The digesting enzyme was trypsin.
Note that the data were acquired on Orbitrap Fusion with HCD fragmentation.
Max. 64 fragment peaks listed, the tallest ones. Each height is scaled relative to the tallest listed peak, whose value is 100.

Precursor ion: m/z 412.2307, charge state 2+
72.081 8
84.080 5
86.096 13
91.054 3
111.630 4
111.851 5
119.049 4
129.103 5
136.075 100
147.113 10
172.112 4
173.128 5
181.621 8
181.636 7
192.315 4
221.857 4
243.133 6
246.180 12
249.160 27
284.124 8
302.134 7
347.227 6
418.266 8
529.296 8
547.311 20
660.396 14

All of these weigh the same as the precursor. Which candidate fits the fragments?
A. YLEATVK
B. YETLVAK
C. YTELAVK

Result: A, YLEATVK. Tally of matched b and y ions: 6 for A, 2 for B and 3 for C.

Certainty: fairly confident
Lower-ranked matches: YLESLAK, doubtful
Assignments for the leading candidate:
72.081	imm V
84.080	imm K-NH3
86.096	imm L/I
129.103	y1-H2O
136.075	imm Y
147.113	y1
243.133	internal-LE
246.180	y2
249.160	a2
284.124	internal-EAT-H2O
302.134	internal-EAT
347.227	y3
418.266	y4
529.296	y5-H2O
547.311	y5
660.396	y6